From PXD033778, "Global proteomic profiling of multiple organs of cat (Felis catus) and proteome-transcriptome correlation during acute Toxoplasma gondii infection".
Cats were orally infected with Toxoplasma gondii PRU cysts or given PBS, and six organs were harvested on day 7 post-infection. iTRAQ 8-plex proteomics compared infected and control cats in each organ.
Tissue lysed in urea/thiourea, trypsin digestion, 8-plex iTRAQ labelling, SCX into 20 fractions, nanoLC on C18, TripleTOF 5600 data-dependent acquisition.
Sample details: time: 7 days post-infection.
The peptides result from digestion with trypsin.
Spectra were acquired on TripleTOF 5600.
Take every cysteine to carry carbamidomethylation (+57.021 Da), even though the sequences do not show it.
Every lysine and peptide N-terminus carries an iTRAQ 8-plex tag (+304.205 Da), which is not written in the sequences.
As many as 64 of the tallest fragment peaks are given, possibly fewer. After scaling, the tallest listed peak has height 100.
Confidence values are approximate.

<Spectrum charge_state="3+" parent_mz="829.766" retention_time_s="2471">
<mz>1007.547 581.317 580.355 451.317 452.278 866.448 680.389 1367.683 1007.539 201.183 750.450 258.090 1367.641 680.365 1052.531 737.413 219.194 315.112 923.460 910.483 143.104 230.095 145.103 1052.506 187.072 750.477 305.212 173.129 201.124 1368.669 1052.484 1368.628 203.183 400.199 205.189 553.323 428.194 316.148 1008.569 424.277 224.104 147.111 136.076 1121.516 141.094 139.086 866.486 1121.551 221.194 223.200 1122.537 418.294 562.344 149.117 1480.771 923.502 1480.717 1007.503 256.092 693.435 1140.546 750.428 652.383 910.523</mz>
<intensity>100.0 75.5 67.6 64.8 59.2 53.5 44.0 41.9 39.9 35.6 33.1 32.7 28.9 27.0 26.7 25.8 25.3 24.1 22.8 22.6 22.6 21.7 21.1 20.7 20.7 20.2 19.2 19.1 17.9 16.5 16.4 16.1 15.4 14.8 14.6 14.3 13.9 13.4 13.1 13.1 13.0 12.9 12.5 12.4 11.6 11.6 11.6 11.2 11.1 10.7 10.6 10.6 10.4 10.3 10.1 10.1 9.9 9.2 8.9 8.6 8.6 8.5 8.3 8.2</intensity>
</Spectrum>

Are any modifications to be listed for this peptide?
No modification to report.

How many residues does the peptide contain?
It contains 17 residues.

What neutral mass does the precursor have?
2486.276 Da; that is (m/z − 1.00728) times 3.

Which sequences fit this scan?
FEVGEGESLDLPCGLEK
Confidence: firm, 99%

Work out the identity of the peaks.
173.129 int(SL-CO), 187.072 int(GE), 201.124 int(SL), 230.095 int(PC-CO), 258.090 int(PC), 305.212 whole tag, 315.112 int(PCG), 316.148 int(SLD), 428.194 int(LPCG), 451.317 y(1), 452.278 b(1), 553.323 a(2), 562.344 y(2)-H2O, 580.355 y(2), 581.317 b(2), 680.389 b(3), 693.435 y(3), 737.413 b(4), 750.477 y(4), 866.448 b(5), 910.483 y(5), 923.460 b(6), 1007.547 y(6), 1052.531 b(7), 1121.551 b(8)-H2O, 1367.683 b(10), 1480.771 b(11)

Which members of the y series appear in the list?
y1, y2, y3, y4, y5 and y6.

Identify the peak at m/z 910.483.
The signal at m/z 910.483 is annotated y(5): the last 5 residues (CGLEK), charge 1+.